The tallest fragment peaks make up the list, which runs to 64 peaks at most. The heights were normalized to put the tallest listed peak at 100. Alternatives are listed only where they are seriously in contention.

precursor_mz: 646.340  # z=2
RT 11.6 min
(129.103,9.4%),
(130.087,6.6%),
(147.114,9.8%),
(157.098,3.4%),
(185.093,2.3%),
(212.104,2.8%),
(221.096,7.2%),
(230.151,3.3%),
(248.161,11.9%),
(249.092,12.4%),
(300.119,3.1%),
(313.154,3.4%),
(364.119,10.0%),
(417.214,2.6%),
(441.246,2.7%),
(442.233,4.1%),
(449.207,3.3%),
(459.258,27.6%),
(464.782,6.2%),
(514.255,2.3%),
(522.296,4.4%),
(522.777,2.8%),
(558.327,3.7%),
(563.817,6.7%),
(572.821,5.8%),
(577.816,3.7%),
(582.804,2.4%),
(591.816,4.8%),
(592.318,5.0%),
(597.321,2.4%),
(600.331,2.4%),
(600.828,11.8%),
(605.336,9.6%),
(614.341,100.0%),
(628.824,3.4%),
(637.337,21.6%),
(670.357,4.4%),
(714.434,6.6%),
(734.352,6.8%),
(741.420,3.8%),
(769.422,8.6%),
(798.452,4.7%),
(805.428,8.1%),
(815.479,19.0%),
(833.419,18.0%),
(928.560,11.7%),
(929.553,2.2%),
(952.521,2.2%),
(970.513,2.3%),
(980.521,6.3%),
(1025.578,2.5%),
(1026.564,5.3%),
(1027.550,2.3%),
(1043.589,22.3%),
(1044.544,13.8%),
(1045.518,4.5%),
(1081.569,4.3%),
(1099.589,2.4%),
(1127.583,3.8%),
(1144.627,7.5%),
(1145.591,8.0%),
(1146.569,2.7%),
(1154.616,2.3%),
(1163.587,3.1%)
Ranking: {"M(ox)TDITRVPNTK": "99%"}
Modifications: oxidation on M1
Cleavages seen: 9 of 10
Precursor neutral mass: 1290.665 Da
Residues the ladder does not order: P8-N9
Peak labels: y1-H2O 129.103; y1-NH3 130.087; y1 147.114; b2-CH4SO 185.093; int PN 212.104; a2 221.096; y2-H2O 230.151; y2 248.161; b2 249.092; b3-CH4SO 300.119; int PNT 313.154; b3 364.119; b7 2+ 417.214; y4-H2O 441.246; y4-NH3 442.233; y4 459.258; y8 2+ 464.782; b9-NH3 2+ 514.255; y9 2+ 522.296; y5 558.327; y10-H2O 2+ 563.817; y10 2+ 572.821; precursor-CH4SO 2+ 614.341; precursor-H2O 2+ 637.337; b6-CH4SO 670.357; y6 714.434; b6 734.352; b7-CH4SO 769.422; y7-NH3 798.452; a7 805.428; y7 815.479; b7 833.419; y8 928.560; b9-CH4SO 980.521; y9-H2O 1025.578; y9-NH3 1026.564; y9 1043.589; b10-CH4SO 1081.569; y10 1144.627

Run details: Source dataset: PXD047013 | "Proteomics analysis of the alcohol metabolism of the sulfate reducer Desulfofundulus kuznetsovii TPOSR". The sample was obtained from Desulfofundulus sp. TPOSR. The protein sample was treated with trypsin for digestion. Spectra from Orbitrap Exploris 480, fragmentation method HCD.